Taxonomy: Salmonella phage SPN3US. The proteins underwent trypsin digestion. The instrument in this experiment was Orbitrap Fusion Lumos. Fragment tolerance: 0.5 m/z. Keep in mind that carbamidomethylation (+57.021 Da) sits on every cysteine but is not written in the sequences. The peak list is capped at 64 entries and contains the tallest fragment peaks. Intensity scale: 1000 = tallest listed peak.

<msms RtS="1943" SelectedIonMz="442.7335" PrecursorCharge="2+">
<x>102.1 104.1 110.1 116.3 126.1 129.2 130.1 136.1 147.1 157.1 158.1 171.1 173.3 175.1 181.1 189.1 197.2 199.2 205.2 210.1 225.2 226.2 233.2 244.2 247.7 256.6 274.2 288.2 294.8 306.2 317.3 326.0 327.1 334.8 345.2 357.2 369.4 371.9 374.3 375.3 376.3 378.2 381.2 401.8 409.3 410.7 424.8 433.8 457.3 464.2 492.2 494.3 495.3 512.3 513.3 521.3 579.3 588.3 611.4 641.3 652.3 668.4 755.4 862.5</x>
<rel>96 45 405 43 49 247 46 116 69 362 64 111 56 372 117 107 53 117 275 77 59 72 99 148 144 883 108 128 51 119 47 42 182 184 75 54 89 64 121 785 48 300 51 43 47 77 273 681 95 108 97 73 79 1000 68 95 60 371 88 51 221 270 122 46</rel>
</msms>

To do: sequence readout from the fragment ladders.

Taking the precursor at m/z 442.7335 with its charge of 2+, we get a neutral mass of 883.452 Da.

y series, read from the C-terminus, starting from water plus a proton (19.018):
y1 175.1: +156.1 = R
y2 288.2: +113.1 = L/I
y3 375.3: +87.1 = S
y4 512.3: +137.0 = H
y5 611.4: +99.1 = V
y6 668.4: +57.0 = G
y7 755.4: +87.0 = S
Remainder from the last y ion to MH+: 129.1 = E

So the match is ESGVHSLR, and its mass works out to 883.451 Da. The steps do not tell L from I, so the letters chosen there are not shown by the ladders.

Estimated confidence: high, 99%
Fragment matches: 102.1 a1; 110.1 immonium H; 157.1 y1-H2O; 175.1 y1; 189.1 a2; 199.2 b2-H2O; 247.7 y4-H2O^2; 256.6 y4^2; 274.2 b3; 288.2 y2; 306.2 y5^2; 334.8 y6^2; 345.2 a4; 357.2 y3-H2O; 369.4 y7-H2O^2; 375.3 y3; 376.3 y3 isotope; 378.2 y7^2; 433.8 parent-H2O^2; 492.2 b5-H2O; 494.3 y4-H2O; 495.3 y4-NH3; 512.3 y4; 513.3 y4 isotope; 579.3 b6-H2O; 611.4 y5; 668.4 y6; 755.4 y7